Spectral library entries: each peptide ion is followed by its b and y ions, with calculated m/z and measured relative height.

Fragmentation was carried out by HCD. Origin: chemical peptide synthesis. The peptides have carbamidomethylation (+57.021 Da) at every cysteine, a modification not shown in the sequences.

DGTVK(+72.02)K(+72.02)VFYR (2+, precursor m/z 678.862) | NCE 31
  m/z 173.056 intensiteit 14 = b2
  m/z 175.119 intensiteit 42 = y1
  m/z 274.103 intensiteit 42 = b3
  m/z 338.182 intensiteit 26 = y2
  m/z 373.172 intensiteit 6 = b4
  m/z 387.206 intensiteit 4 = b6++
  m/z 485.251 intensiteit 63 = y3
  m/z 492.779 intensiteit 30 = y6++
  m/z 542.313 intensiteit 10 = y7++
  m/z 573.288 intensiteit 3 = b5
  m/z 584.319 intensiteit 56 = y4
  m/z 773.404 intensiteit 4 = b6
  m/z 784.435 intensiteit 100 = y5
  m/z 872.472 intensiteit 1 = b7
  m/z 984.551 intensiteit 99 = y6
  m/z 1083.620 intensiteit 31 = y7
  m/z 1184.667 intensiteit 2 = y8

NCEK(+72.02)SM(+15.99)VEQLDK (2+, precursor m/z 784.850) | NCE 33
  m/z 147.113 intensiteit 33 = y1
  m/z 262.140 intensiteit 53 = y2
  m/z 375.224 intensiteit 47 = y3
  m/z 503.282 intensiteit 46 = y4
  m/z 632.325 intensiteit 51 = y5
  m/z 731.393 intensiteit 38 = y6
  m/z 878.429 intensiteit 30 = y7
  m/z 965.461 intensiteit 100 = y8
  m/z 1165.577 intensiteit 32 = y9
  m/z 1294.620 intensiteit 32 = y10

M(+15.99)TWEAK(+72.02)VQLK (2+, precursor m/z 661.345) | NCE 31
  m/z 147.113 intensiteit 78 = y1
  m/z 249.090 intensiteit 100 = b2
  m/z 260.197 intensiteit 30 = y2
  m/z 344.224 intensiteit 4 = y5++
  m/z 388.255 intensiteit 20 = y3
  m/z 418.186 intensiteit 8 = b6++
  m/z 435.170 intensiteit 25 = b3
  m/z 487.324 intensiteit 46 = y4
  m/z 537.303 intensiteit 2 = y8++
  m/z 564.212 intensiteit 9 = b4
  m/z 635.249 intensiteit 6 = b5
  m/z 687.440 intensiteit 37 = y5
  m/z 758.477 intensiteit 81 = y6
  m/z 887.520 intensiteit 92 = y7
  m/z 934.434 intensiteit 1 = b7
  m/z 1073.599 intensiteit 67 = y8
  m/z 1174.647 intensiteit 19 = y9
  m/z 1175.577 intensiteit 2 = b9

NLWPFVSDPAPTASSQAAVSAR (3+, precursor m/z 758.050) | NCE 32
  m/z 175.119 intensiteit 17 = y1
  m/z 228.134 intensiteit 5 = b2
  m/z 333.188 intensiteit 2 = y3
  m/z 414.214 intensiteit 7 = b3
  m/z 503.294 intensiteit 1 = y5
  m/z 573.299 intensiteit 3 = y12++
  m/z 574.331 intensiteit 5 = y6
  m/z 657.344 intensiteit 1 = y14++
  m/z 702.389 intensiteit 3 = y7
  m/z 757.403 intensiteit 100 = b6
  m/z 789.421 intensiteit 3 = y8
  m/z 876.453 intensiteit 4 = y9
  m/z 947.490 intensiteit 8 = y10
  m/z 959.462 intensiteit 1 = b8
  m/z 1048.538 intensiteit 2 = y11
  m/z 1127.552 intensiteit 5 = b10
  m/z 1145.591 intensiteit 2 = y12

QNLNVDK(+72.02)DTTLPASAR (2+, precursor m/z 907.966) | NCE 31
  m/z 175.119 intensiteit 38 = y1
  m/z 243.109 intensiteit 27 = b2
  m/z 246.156 intensiteit 10 = y2
  m/z 333.188 intensiteit 7 = y3
  m/z 356.193 intensiteit 16 = b3
  m/z 470.236 intensiteit 6 = b4
  m/z 501.278 intensiteit 100 = y5
  m/z 614.362 intensiteit 16 = y6
  m/z 715.410 intensiteit 11 = y7
  m/z 816.457 intensiteit 27 = y8
  m/z 931.484 intensiteit 18 = y9
  m/z 999.474 intensiteit 1 = b8
  m/z 1131.600 intensiteit 13 = y10
  m/z 1246.627 intensiteit 34 = y11
  m/z 1345.696 intensiteit 7 = y12
  m/z 1459.739 intensiteit 13 = y13
  m/z 1572.823 intensiteit 5 = y14

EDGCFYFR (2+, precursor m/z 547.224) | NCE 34
  m/z 175.119 intensiteit 53 = y1
  m/z 245.077 intensiteit 6 = b2
  m/z 302.098 intensiteit 1 = b3
  m/z 322.187 intensiteit 48 = y2
  m/z 396.679 intensiteit 3 = y5++
  m/z 462.129 intensiteit 1 = b4
  m/z 485.251 intensiteit 78 = y3
  m/z 632.319 intensiteit 100 = y4
  m/z 792.350 intensiteit 14 = y5
  m/z 849.371 intensiteit 47 = y6
  m/z 964.398 intensiteit 13 = y7

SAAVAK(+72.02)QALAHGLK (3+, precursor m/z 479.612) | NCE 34
  m/z 147.113 intensiteit 30 = y1
  m/z 159.076 intensiteit 100 = b2
  m/z 230.114 intensiteit 50 = b3
  m/z 260.197 intensiteit 7 = y2
  m/z 317.218 intensiteit 21 = y3
  m/z 329.182 intensiteit 20 = b4
  m/z 400.219 intensiteit 22 = b5
  m/z 454.277 intensiteit 35 = y4
  m/z 519.309 intensiteit 31 = y9++
  m/z 525.314 intensiteit 36 = y5
  m/z 554.827 intensiteit 32 = y10++
  m/z 604.362 intensiteit 38 = y11++
  m/z 638.398 intensiteit 26 = y6
  m/z 639.880 intensiteit 4 = y12++
  m/z 709.436 intensiteit 66 = y7
  m/z 837.494 intensiteit 63 = y8
  m/z 1037.610 intensiteit 23 = y9
  m/z 1108.647 intensiteit 32 = y10

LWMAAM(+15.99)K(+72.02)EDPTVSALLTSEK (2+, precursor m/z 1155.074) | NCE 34
  m/z 147.113 intensiteit 24 = y1
  m/z 276.155 intensiteit 29 = y2
  m/z 300.171 intensiteit 100 = b2
  m/z 431.211 intensiteit 21 = b3
  m/z 464.235 intensiteit 46 = y4
  m/z 573.285 intensiteit 18 = b5
  m/z 577.319 intensiteit 48 = y5
  m/z 690.403 intensiteit 18 = y6
  m/z 761.440 intensiteit 19 = y7
  m/z 848.472 intensiteit 40 = y8
  m/z 1145.641 intensiteit 92 = y11
  m/z 1260.668 intensiteit 38 = y12
  m/z 1389.711 intensiteit 45 = y13
  m/z 1589.827 intensiteit 33 = y14